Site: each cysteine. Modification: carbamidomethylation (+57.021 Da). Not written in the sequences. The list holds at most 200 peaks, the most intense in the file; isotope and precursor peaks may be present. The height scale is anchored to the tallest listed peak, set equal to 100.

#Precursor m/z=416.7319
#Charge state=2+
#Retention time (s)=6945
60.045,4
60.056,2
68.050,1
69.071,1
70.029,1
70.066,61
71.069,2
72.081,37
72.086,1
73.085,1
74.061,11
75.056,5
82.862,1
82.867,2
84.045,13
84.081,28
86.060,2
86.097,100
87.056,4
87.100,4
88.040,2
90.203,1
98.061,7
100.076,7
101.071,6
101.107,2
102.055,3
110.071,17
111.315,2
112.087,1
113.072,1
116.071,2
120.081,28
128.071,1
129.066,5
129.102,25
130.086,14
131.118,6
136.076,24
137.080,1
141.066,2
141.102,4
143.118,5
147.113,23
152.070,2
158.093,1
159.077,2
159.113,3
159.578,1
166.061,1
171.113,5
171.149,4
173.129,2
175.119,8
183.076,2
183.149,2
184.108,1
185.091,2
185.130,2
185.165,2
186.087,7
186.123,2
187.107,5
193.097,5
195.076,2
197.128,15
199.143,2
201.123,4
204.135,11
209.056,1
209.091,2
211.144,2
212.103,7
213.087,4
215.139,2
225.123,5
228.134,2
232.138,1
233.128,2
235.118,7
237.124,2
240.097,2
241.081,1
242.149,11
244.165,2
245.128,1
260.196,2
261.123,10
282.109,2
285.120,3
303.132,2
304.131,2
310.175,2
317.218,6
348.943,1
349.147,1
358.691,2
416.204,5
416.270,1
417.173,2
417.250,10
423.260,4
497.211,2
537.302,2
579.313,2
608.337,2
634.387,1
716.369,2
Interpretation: [-17.0265]-QLANYLK (prob. 95%)
PTMs: cyclisation to pyroglutamate on the N-terminus; Chemical formula: C39H61N9O11; Error: +0.2 ppm; Cleavages seen: 5 of 6; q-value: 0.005
Marked peaks:
m/z 147.113: y1
m/z 260.196: y2
m/z 423.260: y3
m/z 537.302: y4
m/z 608.337: y5
m/z 225.123: b2
m/z 129.102: y1-H2O
m/z 130.086: y1-NH3
m/z 84.045: a1
m/z 197.128: a2
m/z 349.147: int(ANY)
m/z 84.081: imm(K-NH3)
m/z 86.097: imm(L/I)
m/z 87.056: imm(N)
m/z 101.071: imm(Q)
m/z 101.107: imm(K)
m/z 136.076: imm(Y)
m/z 87.100: imm(L/I) M+1
m/z 137.080: imm(Y) M+1

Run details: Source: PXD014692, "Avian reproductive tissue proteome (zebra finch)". The sample comes from Taeniopygia guttata. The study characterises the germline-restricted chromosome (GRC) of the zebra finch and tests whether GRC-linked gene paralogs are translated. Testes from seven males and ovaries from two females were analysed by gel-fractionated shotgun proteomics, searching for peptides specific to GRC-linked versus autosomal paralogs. The sample: run type: fraction series; extract: RIPA buffer protein extract, SDS-PAGE in-gel tryptic digest. The digesting enzyme was trypsin. The fragmentation method was HCD, and the measurements were made on Q Exactive.